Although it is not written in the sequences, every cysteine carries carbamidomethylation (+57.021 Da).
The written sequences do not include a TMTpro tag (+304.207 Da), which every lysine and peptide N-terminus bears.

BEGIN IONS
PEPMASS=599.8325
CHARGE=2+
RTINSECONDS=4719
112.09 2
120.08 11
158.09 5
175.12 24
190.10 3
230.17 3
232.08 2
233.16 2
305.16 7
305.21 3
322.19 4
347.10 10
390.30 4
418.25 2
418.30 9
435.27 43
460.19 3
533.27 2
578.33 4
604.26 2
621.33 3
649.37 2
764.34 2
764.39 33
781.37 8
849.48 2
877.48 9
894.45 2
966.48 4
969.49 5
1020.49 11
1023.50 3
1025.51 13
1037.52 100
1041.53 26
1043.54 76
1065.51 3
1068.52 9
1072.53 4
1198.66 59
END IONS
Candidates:
* ICADLFR [uncertain, 50%]
* LCADLFR [uncertain, 50%]
Leucine and isoleucine cannot be told apart here.
Neutral mass: 1197.650 Da
Ion assignments under the best match: precursor 1198.66 | y(3) 435.27 | b(4) 764.39 | y(1) 175.12 | immonium F 120.08 | internal CAD 347.10 | b(5) 877.48 | b(1) 418.30 | y(6) 781.37 | y(2)-NH3 305.16 | y(1)-NH3 158.09 | y(2) 322.19 | a(1) 390.30 | b(2) 578.33 | intact tag 305.21 | internal CADL 460.19 | y(5) 621.33 | y(3)-NH3 418.25 | y(4)-NH3 533.27 | b(3) 649.37 | immonium R-NH3 112.09 | a(5) 849.48 | y(6)-NH3 764.34

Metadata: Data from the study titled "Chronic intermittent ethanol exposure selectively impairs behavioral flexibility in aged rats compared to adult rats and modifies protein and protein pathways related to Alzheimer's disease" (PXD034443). This sample is of Rattus norvegicus origin. The sample: material: hippocampus; time: young adult (8 weeks old at start); tmt mix: ethanol gavage and water gavage rats; fraction: 9. Peptides were generated by digestion with trypsin. Tandem mass spectra were obtained on Q Exactive HF.